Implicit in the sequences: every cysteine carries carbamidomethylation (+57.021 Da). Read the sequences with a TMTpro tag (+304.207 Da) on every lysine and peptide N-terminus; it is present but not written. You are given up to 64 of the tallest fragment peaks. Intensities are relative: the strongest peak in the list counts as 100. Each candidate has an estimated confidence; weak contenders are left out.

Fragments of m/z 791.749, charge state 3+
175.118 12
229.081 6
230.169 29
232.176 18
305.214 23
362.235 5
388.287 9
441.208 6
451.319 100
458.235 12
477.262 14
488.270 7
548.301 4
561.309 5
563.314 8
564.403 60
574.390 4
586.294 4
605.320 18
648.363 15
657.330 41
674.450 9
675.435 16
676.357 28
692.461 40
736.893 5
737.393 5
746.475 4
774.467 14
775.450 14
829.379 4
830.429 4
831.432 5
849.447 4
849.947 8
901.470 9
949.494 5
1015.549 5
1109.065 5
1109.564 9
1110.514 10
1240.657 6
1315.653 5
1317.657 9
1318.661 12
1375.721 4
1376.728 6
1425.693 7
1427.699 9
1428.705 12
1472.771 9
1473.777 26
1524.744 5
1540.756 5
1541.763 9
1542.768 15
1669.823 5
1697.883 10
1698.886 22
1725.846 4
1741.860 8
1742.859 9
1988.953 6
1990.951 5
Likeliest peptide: GDAGAPGAPGGKGDAGAPGER (confidence 99%)
Modified residues: only the fixed ones | Molecular formula: C87[13C]14H163N27[15N]4O34 | Theoretical neutral mass: 2372.2330 Da | Bonds covered: 13 of 20 | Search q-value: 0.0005 | Protein: Collagen alpha-1(III) chain (COL3A1, P02461) | Position in protein: 663-683 | Order taken from the database: P6-G7, G10-K12, G13-D14, G16-A17, P18-E20
Ions assigned: [(175.118, "y1"), (305.214, "whole tag"), (362.235, "b1"), (441.208, "y4-NH3"), (458.235, "y4"), (477.262, "b2"), (548.301, "b3"), (586.294, "y6"), (605.320, "b4"), (648.363, "a5"), (657.330, "y7"), (676.357, "b5"), (736.893, "y13^2+"), (737.393, "y13^2+ 13C"), (829.379, "y9"), (830.429, "b7"), (849.447, "y16^2+"), (849.947, "b14-H2O^2+"), (901.470, "b8"), (949.494, "b17-H2O^2+"), (1375.721, "y12"), (1472.771, "y13"), (1697.883, "y16"), (1698.886, "b14-H2O")]

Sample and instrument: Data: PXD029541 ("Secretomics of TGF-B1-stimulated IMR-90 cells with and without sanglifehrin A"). The sample analysed here came from Homo sapiens. The study asks whether the natural product sanglifehrin A, which targets the collagen chaperone cyclophilin B, reduces collagen secretion by activated myofibroblasts. The secreted proteins of TGF-beta1-stimulated IMR-90 lung fibroblasts, with and without sanglifehrin A, were profiled by TMT-labelled quantitative proteomics. Each run holds a fraction of one multiplexed pool. Sample conditions: strain: IMR-90; material: lung fibroblast culture supernatant (secretome); method: TMT multiplexed, Orbitrap Fusion Lumos; extract: tryptic peptides. The peptides result from digestion with trypsin.